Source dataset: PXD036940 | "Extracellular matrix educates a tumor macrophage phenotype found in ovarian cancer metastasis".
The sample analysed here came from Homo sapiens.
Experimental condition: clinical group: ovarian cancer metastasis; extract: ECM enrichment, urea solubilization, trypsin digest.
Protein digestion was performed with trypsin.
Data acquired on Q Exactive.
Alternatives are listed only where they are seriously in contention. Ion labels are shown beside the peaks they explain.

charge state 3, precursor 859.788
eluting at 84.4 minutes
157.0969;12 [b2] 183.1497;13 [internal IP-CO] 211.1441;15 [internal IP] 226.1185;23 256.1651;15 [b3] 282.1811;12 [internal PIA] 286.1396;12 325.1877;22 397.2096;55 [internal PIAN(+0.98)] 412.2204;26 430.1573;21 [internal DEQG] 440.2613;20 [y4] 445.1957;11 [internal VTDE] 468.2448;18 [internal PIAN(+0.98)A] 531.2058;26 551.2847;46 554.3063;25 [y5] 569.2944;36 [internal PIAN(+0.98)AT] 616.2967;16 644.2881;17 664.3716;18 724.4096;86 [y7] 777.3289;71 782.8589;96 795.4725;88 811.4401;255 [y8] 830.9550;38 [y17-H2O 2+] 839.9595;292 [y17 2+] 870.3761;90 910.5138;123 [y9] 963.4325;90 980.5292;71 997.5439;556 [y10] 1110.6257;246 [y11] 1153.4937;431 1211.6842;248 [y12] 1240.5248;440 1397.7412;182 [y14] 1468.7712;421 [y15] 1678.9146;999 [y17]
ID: GVVTDEQGIPIAN(+0.98)ATISVSGINHGVK
Probability: 0.95
Mods: deamidation on N13
Share of listed intensity explained: 70%
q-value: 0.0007
Source protein: Adipocyte enhancer-binding protein 1 (AEBP1, Q8IUX7)
Location: 910-935
Residues the ladder does not order: G1-V2, T4-I9, P10-I11, N13-A14, G20-I21, H23-K26